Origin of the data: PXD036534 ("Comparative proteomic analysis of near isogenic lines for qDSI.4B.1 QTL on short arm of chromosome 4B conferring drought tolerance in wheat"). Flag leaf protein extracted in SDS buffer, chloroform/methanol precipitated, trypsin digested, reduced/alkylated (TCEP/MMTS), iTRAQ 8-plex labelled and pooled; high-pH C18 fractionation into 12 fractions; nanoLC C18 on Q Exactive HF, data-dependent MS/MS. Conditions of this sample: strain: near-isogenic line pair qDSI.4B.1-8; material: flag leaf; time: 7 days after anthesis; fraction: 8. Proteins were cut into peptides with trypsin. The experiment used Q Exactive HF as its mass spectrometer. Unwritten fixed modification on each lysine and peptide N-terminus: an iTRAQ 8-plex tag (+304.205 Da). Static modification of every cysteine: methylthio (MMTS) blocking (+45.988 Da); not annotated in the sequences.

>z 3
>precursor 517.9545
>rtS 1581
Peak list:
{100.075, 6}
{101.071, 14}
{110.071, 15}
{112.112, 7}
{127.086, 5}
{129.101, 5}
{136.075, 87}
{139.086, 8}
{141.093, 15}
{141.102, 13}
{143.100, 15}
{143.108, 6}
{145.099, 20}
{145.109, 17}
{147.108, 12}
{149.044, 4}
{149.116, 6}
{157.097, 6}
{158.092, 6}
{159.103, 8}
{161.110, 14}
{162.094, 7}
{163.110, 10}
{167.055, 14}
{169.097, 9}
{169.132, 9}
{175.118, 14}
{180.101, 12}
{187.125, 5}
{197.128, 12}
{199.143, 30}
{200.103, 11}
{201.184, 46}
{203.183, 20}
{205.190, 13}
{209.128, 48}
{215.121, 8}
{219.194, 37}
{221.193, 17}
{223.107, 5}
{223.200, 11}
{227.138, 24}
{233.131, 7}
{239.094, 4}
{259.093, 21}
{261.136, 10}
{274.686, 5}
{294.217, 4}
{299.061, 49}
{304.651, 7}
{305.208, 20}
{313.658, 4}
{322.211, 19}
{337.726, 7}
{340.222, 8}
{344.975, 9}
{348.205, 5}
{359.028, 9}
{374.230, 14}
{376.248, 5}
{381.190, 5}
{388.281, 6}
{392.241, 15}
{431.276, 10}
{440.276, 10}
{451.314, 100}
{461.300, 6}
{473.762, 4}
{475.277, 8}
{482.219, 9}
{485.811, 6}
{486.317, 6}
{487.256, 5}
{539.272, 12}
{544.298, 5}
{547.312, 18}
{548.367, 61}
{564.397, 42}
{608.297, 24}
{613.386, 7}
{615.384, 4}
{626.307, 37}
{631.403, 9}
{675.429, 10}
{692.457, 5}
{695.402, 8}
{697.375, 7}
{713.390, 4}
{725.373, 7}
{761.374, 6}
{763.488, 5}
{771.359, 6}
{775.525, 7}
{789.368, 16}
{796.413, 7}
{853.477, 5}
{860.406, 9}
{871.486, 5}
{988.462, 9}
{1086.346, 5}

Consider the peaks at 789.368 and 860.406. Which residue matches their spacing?
gap=71.038; residue=alanine (A); residue mass=71.037

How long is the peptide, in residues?
8 amino acid residues.

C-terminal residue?
Lysine, symbol K.

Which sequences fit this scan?
SM(ox)SYAQLK
Probability correct: 0.90

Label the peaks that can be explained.
101.071  immonium Q
136.075  immonium Y
305.208  cleaved tag
392.241  b1
451.314  y1
475.277  b2-CH4SO
539.272  b2
564.397  y2
608.297  b3-H2O
626.307  b3
675.429  y3-NH3
692.457  y3
725.373  b4-CH4SO
761.374  a4
763.488  y4
771.359  b4-H2O
789.368  b4
860.406  b5
988.462  b6

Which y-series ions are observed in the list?
y1, y2, y3 and y4.